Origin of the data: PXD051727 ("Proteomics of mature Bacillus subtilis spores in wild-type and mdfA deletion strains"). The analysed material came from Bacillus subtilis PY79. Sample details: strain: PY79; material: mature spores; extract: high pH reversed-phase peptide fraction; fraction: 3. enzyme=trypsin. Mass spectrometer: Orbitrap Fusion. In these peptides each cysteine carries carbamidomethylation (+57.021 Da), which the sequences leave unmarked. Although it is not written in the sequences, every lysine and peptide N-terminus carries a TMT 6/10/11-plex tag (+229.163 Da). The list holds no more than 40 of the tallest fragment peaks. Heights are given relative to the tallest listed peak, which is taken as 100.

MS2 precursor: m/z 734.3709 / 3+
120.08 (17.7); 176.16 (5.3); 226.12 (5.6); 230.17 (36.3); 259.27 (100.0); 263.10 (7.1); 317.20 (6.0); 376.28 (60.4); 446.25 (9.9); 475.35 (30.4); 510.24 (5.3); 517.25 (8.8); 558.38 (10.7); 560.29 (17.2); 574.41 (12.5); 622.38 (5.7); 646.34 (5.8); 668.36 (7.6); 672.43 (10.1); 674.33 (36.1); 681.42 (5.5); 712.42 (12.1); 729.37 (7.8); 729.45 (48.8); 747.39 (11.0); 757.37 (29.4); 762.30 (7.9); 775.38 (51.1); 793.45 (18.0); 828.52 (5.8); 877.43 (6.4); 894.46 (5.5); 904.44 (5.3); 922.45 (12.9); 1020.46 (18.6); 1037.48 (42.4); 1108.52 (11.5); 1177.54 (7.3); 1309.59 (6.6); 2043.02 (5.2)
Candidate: SENNTFDASNVGNM(+15.99)VK [near certain]
Mods: oxidation on M14; Mass error: +3.3 ppm; Protein match: Uncharacterized protein YhcM (yhcM, P54597); Position in protein: 46-61; Measured neutral mass: 2200.091 Da; Peptide ends: one end was not made by the enzyme; Residues the ladder does not order: S9-N10, G12-N13
Peak annotations:
- 120.08: immonium F
- 230.17: intact tag
- 263.10: FD internal
- 317.20: b1+
- 376.28: y1+
- 446.25: b2+
- 475.35: y2+
- 558.38: y3-CH4SO+
- 560.29: b3+
- 622.38: y3+
- 646.34: a4+
- 672.43: y4-CH4SO+
- 674.33: b4+
- 729.45: y5-CH4SO+
- 747.39: a5+
- 757.37: b5-H2O+
- 775.38: b5+
- 793.45: y5+
- 828.52: y6-CH4SO+
- 894.46: a6+
- 904.44: b6-H2O+
- 922.45: b6+
- 1020.46: b7-NH3+
- 1037.48: b7+
- 1108.52: b8+
- 1177.54: b9-H2O+
- 1309.59: b10+